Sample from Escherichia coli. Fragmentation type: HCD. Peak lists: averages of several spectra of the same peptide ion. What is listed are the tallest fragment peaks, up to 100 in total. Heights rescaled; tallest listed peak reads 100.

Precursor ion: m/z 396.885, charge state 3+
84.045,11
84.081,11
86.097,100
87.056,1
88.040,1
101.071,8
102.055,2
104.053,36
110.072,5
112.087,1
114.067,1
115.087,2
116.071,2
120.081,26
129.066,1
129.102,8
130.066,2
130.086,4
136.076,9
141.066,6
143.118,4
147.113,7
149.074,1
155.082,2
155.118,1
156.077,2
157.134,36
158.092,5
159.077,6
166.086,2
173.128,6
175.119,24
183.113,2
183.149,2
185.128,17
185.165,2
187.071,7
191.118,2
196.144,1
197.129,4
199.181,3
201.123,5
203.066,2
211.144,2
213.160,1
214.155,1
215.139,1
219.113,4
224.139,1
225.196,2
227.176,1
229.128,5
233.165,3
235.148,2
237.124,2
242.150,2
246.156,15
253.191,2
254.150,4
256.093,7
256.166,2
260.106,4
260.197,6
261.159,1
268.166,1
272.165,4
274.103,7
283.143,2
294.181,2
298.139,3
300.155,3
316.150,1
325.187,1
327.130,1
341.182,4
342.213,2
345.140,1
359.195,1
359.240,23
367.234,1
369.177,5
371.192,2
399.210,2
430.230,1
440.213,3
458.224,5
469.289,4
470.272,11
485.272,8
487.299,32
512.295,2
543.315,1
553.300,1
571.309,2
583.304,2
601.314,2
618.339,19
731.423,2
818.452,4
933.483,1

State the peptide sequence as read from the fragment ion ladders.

The precursor m/z of 396.885 at charge 3+ translates to a neutral mass of 1187.633 Da.

With water plus a proton (19.018) as the starting point, the y ladder from the C-terminus reads:
y1 175.119: +156.101 = R
y2 246.156: +71.037 = A
y3 359.240: +113.084 = L/I
y4 487.299: +128.059 = Q
y5 618.339: +131.040 = M
y6 731.423: +113.084 = L/I
y7 818.452: +87.029 = S
y8 933.483: +115.031 = D
Intact peptide (MH+) less the final y ion: 255.16 = a gap that fits R + V (order open)

b ladder (N-terminus first), start = proton (1.007):
b2 185.128: +184.121 = a gap that fits A + L/I (order open)
b3 256.166: +71.038 = A
b4 371.192: +115.026 = D
b5 458.224: +87.032 = S
b6 571.309: +113.085 = L/I

The steps fix [184.121]ADSLMQLAR, where a mass stands for residues that they leave open. Read L as L or I.

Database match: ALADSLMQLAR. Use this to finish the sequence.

AL weighs 184.121, for the gap of 184.121.
The whole peptide comes to 1187.633 Da, against 1187.633 measured.

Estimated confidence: confident
Peak annotations: 84.05 (imm Q-NH3), 86.10 (imm L/I), 88.04 (imm D), 101.07 (imm Q), 104.05 (imm M), 112.09 (imm R-NH3), 157.13 (a2), 158.09 (y1-NH3), 159.08 (internal AD-CO), 173.13 (internal SL-CO), 175.12 (y1), 183.11 (internal SL-H2O), 185.13 (b2), 187.07 (internal AD), 201.12 (internal SL), 203.07 (internal DS), 214.16 (internal QL-CO), 229.13 (y2-NH3), 242.15 (internal QL), 246.16 (y2), 256.09 (internal ADS-H2O), 256.17 (b3), 260.11 (internal MQ), 274.10 (internal ADS), 298.14 (internal DSL-H2O), 300.16 (internal LAD), 316.15 (internal DSL), 342.21 (y3-NH3), 359.24 (y3), 371.19 (b4), 430.23 (a5), 440.21 (b5-H2O), 458.22 (b5), 469.29 (y4-H2O), 470.27 (y4-NH3), 487.30 (y4), 543.32 (a6), 553.30 (b6-H2O), 571.31 (b6), 601.31 (y5-NH3), 618.34 (y5), 731.42 (y6), 818.45 (y7), 933.48 (y8)